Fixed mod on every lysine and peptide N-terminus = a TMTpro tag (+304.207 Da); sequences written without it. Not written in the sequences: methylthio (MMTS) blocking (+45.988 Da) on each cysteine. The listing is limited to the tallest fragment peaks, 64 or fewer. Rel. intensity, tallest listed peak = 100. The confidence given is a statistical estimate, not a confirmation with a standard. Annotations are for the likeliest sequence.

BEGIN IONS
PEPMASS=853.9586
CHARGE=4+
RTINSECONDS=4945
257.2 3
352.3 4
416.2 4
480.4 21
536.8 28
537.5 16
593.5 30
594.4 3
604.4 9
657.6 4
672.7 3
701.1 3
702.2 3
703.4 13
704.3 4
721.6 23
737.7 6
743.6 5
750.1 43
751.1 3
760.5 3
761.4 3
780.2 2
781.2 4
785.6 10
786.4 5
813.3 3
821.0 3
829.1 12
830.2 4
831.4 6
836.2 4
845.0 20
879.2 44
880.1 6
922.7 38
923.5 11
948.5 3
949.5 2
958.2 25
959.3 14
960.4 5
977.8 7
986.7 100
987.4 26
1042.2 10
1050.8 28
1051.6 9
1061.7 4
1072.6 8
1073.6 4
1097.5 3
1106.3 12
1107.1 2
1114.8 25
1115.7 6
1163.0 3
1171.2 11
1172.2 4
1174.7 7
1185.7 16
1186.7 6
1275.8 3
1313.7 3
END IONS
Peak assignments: 879.2: y17++ | 922.7: y18++ +S | 958.2: y19++ +A | 986.7: y20++ +G | 1050.8: y21++ +Q | 1114.8: y22++ +Q | 1171.2: y23++ +L | 604.4: b3 +ADI | 703.4: b4 +V | 831.4: b5 +Q | 480.4: b6++ +Q | 1072.6: b7 +L | 536.8: b7++ | 1185.7: b8 +L | 593.5: b8++ | 1313.7: b9 +Q | 721.6: b10++ +Q | 750.1: b11++ +G | 785.6: b12++ +A | 829.1: b13++ +S | 704.3: b4 13C | 1073.6: b7 13C | 1186.7: b8 13C
Top candidate: ADIVQQLLQQGASPNAATTSGYTPLHLSAR
P(correct): 99%
Alternatives: -
Molecular formula: C142[13C]7H243N41[15N]2O48
Intensity explained: 68%
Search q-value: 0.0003
Species: Homo sapiens
Observed mass: 3411.805 Da
Residues the ladder does not order: A1-I3, P14-R30

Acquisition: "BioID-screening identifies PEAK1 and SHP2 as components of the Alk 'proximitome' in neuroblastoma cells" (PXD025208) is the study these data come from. organism=Homo sapiens. Proteins were digested with trypsin. Instrument: Orbitrap Fusion Lumos (fragmentation by CID). Fragments were measured at unit resolution, so match them within 0.5 m/z.